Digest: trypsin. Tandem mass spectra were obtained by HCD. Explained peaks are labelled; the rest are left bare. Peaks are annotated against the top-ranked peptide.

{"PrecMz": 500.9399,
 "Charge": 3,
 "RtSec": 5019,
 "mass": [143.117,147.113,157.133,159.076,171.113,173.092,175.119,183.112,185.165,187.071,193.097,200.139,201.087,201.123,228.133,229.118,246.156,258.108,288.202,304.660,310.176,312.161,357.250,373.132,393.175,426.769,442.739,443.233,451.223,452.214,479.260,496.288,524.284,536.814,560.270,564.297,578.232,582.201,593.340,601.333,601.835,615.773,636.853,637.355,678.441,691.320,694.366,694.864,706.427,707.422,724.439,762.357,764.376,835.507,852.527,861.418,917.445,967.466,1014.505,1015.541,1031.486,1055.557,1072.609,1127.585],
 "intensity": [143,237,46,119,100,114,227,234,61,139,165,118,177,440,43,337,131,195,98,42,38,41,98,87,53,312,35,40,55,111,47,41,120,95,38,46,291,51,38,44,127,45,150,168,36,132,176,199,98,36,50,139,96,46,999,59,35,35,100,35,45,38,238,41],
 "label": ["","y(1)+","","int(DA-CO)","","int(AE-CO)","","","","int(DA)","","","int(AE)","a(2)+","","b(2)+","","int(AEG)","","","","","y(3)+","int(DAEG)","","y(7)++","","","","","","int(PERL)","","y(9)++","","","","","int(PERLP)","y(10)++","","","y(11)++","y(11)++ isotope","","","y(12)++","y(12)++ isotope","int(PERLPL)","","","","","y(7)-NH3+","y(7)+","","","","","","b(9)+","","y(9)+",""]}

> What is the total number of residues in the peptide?
Length: 13 residues.

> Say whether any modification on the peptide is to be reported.
No, none.

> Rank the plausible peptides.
{"LDAEGYPERLPLK": "99%"}

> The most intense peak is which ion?
The signal at m/z 852.527 corresponds to y(7)+, namely the last 7 residues (PERLPLK), charge 1+.

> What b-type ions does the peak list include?
b2 and b9.